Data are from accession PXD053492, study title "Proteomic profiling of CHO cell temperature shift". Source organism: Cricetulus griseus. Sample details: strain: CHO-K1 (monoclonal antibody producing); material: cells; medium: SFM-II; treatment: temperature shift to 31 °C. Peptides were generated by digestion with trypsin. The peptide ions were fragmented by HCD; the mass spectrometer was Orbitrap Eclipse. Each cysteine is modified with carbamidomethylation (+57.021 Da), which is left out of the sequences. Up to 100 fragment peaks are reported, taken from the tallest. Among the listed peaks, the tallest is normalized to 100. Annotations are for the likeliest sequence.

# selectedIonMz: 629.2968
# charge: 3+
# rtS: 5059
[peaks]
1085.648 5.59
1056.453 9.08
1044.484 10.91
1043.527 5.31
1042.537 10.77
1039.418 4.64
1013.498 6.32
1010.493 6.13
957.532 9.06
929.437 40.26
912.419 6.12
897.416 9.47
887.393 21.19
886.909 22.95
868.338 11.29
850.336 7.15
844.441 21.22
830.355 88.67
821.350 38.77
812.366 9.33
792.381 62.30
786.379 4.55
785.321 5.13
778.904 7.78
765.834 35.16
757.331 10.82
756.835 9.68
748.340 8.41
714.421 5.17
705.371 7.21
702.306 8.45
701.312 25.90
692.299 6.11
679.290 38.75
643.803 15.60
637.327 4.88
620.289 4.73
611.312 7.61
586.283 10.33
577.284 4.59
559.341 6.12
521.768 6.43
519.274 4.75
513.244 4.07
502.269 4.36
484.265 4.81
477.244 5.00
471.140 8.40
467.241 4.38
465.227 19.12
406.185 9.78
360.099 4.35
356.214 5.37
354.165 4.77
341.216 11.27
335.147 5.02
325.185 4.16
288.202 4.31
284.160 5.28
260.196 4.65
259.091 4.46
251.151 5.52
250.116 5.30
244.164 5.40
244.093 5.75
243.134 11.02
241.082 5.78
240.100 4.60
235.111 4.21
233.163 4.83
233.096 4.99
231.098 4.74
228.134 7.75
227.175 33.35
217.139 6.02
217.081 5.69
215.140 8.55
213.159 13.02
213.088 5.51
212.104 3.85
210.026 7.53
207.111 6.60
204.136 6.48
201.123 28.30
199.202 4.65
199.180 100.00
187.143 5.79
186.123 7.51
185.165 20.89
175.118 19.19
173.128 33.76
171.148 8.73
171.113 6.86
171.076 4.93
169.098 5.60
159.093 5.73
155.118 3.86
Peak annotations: y1 175.12 | y2 335.15 | y3 406.19 | y4 519.27 | y5 679.29 | y6 792.38 | y7 929.44 | y7²⁺ 465.23 | y8 1042.54 | y8²⁺ 521.77 | y9²⁺ 586.28 | y10²⁺ 643.80 | y11²⁺ 701.31 | y12²⁺ 765.83 | y13²⁺ 830.36 | y14²⁺ 886.91 | b2 227.18 | b3 356.21 | y7-NH3 912.42 | y9-H2O²⁺ 577.28 | y11-H2O²⁺ 692.30 | y12-H2O²⁺ 756.84 | y12-NH3²⁺ 757.33 | y13-H2O²⁺ 821.35 | b4-H2O 467.24 | a2 199.18 | LE-CO internal 215.14 | EE-CO internal 231.10 | EE-H2O internal 241.08 | LE internal 243.13 | LH internal 251.15 | EE internal 259.09 | EDD internal 360.10
First choice: LLEEDDELHLCLACR
Confidence: near certain, 99%
Modifications: only the fixed ones
Formula: C78H128N22O28S2
Cleavages seen: 14 of 14
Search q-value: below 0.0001
Order not shown by the fragments: none